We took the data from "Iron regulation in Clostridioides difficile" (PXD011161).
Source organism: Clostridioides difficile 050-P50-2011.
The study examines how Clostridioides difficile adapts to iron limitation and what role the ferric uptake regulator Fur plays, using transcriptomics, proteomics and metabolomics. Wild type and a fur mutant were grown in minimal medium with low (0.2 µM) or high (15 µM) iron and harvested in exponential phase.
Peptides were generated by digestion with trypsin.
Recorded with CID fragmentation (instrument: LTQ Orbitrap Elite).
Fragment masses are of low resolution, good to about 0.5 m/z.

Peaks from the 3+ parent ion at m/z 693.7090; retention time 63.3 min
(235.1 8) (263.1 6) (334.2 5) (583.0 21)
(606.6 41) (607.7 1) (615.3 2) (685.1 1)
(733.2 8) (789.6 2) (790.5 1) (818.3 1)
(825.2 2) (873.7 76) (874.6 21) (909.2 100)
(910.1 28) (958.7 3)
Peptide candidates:
* YVAPAIGQLTFDATDKQIK, probable, 90%
Monoisotopic mass: 2078.1048 Da; Precursor error: +0.2 ppm; Share of listed intensity explained: 82%; Cleavages seen: 4 of 18; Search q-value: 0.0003; Neutral mass: 2078.105 Da
Peak assignments:
(235.1 8)[a2] (263.1 6)[b2] (334.2 5)[b3] (583.0 21)[y16+++]
(606.6 41)[y17+++] (607.7 1)[none] (615.3 2)[b6] (685.1 1)[none]
(733.2 8)[y13++] (789.6 2)[none] (790.5 1)[none] (818.3 1)[none]
(825.2 2)[none] (873.7 76)[y16++] (874.6 21)[none] (909.2 100)[y17++]
(910.1 28)[none] (958.7 3)[y18++]